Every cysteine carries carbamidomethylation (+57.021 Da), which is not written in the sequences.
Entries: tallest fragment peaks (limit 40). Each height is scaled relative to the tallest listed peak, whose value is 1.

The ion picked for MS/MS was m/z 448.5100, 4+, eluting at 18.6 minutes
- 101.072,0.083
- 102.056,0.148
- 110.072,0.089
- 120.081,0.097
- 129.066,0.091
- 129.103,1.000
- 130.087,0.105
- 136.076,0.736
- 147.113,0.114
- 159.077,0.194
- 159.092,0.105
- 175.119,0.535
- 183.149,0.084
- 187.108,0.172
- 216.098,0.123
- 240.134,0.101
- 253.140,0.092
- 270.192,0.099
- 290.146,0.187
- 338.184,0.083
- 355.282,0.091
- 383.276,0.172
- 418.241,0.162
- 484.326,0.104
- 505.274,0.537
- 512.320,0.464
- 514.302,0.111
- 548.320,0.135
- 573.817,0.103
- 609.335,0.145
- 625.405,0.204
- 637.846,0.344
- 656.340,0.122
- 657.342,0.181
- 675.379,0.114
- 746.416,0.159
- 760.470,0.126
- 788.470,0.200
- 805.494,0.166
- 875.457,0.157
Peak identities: 175.12 = y1, 290.15 = y2, 418.24 = y3, 505.27 = y4, 253.14 = y4^2, 675.38 = y6, 746.42 = y7, 875.46 = y8, 270.19 = b2, 383.28 = b3, 512.32 = b4, 625.41 = b5, 788.47 = b6, 514.30 = b8-H2O^2, 355.28 = a3, 484.33 = a4, 760.47 = a6, 101.07 = internal-AG-CO, 129.07 = internal-AG, 102.06 = Imm-E, 136.08 = Imm-Y
Leading candidate: RLIELYKEAGISKDR, probability 99%
Modified residues: none
Molecular formula: C79H135N23O24
Calculated mass: 1790.0050 Da
Cleavages seen: 12 of 14
Protein match: Transaldolase (TALDO1, P37837)
Protein positions: 124-138
Organism: Homo sapiens
Measured neutral mass: 1790.011 Da
Order taken from the database: R1-L2, G10-I11

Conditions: Taxon: Homo sapiens. Experimental condition: material: PBMC supernatant (secretome). Digest: trypsin. Which fragmentation method? HCD.